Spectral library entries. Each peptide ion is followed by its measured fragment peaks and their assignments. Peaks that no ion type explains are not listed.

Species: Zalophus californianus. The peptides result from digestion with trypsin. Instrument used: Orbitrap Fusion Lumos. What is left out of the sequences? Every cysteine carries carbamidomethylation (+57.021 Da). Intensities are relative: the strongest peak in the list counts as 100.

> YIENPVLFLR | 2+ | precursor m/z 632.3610
120.0809:25.9 "imm. F" / 136.0759:63.2 "imm. Y" / 169.1339:6.5 "internal-PV-28" / 175.1194:18.8 "y1" /
197.1290:6.8 "internal-PV" / 212.1037:5.5 "internal-NP" / 215.1400:7.9 "internal-IE-28" / 216.0984:4.9 "internal-EN-28" /
226.0830:4.0 "internal-EN-18" / 243.1351:6.3 "internal-IE" / 244.0933:5.2 "internal-EN" / 249.1607:89.2 "a2" /
277.1560:20.3 "b2" / 288.2045:8.1 "y2" / 372.7446:7.4 "y6^2" / 406.1989:7.1 "b3" /
435.2731:11.8 "y3" / 548.3585:13.7 "y4" / 647.4266:7.2 "y5" / 744.4795:79.1 "y6" /
858.5229:41.3 "y7" / 969.5557:8.8 "y8-18" / 970.5471:8.2 "y8-17" / 987.5651:100.0 "y8" /
1100.6487:8.4 "y9"
Probability correct: 99%

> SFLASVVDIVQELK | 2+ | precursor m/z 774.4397
130.0859:30.4 "y1-17" / 147.1124:43.8 "y1" / 207.1125:100.0 "a2" / 217.0976:16.0 "b2-18" /
235.1073:97.4 "b2" / 254.1491:21.2 "internal-LAS-18" / 272.1625:14.2 "internal-LAS" / 348.1918:49.7 "b3" /
419.2312:15.3 "b4" / 500.2709:18.3 "y4-17" / 517.2960:34.3 "y4" / 616.3676:18.4 "y5" /
729.4454:19.8 "y6" / 844.4772:40.6 "y7" / 943.5431:78.7 "y8" / 1042.6129:34.7 "y9" /
1129.6447:67.4 "y10" / 1200.6768:45.8 "y11"
Probability correct: 99%

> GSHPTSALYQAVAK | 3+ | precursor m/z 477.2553
129.1018:24.4 "y1-18" / 130.0858:11.5 "y1-17" / 136.0753:100.0 "imm. Y" / 143.1174:5.4 "internal-AV-28" /
147.1124:22.4 "y1" / 171.1125:7.5 "internal-AV" / 200.1027:5.2 "internal-QA" / 200.1389:5.5 "y2-18" /
201.1230:5.0 "y2-17" / 218.1496:31.2 "y2" / 235.1175:5.5 "internal-HP" / 249.1595:9.3 "internal-LY-28" /
264.1089:8.6 "b3-18" / 277.1552:4.2 "internal-LY" / 282.1195:21.8 "b3" / 292.1296:19.7 "internal-YQ" /
299.1712:9.3 "internal-QAV" / 317.2183:15.1 "y3" / 357.1766:4.7 "internal-PTSA" / 363.1664:25.8 "internal-YQA" /
370.2084:5.2 "internal-QAVA" / 388.2556:33.3 "y4" / 499.2891:26.6 "y5-17" / 516.3139:26.6 "y5" /
549.2427:13.5 "b6-18" / 567.2530:8.4 "b6" / 610.2949:14.2 "a7" / 620.2786:35.6 "b7-18" /
638.2893:51.7 "b7" / 679.3774:53.4 "y6" / 723.3767:9.0 "a8" / 733.3630:9.5 "b8-18" /
751.3729:31.8 "b8" / 792.4579:7.6 "y7" / 914.4360:4.9 "b9"
Probability correct: 99%